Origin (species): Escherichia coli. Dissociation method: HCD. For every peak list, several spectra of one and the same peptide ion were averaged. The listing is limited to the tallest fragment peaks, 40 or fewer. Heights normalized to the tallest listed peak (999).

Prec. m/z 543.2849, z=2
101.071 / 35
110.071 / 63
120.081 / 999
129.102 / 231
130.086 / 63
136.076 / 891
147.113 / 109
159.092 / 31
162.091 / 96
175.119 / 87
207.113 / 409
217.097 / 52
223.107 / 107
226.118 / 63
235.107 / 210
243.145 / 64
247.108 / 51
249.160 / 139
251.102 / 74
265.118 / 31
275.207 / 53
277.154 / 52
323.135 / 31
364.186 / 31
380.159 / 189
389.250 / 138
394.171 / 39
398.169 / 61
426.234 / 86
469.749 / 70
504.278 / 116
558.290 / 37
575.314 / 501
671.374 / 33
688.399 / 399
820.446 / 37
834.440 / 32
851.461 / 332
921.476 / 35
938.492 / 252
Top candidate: FSYLADNKK
Confidence: near certain, 99%
Also possible: -
Monoisotopic mass: 1084.5553 Da; Matched intensity: 91%; Backbone bonds with an ion: 8 of 8
Peak assignments: 147.113 y_1, 275.207 y_2, 389.250 y_3, 504.278 y_4, 575.314 y_5, 688.399 y_6, 851.461 y_7, 426.234 y_7(2+), 938.492 y_8, 469.749 y_8(2+), 235.107 b_2, 398.169 b_3, 129.102 y_1-H2O, 130.086 y_1-NH3, 558.290 y_5-NH3, 671.374 y_6-NH3, 834.440 y_7-NH3, 217.097 b_2-H2O, 380.159 b_3-H2O, 207.113 a_2, 223.107 int SY-CO, 243.145 int NK, 249.160 int YL-CO, 251.102 int SY, 277.154 int YL, 364.186 int SYL, 120.081 Imm-F, 136.076 Imm-Y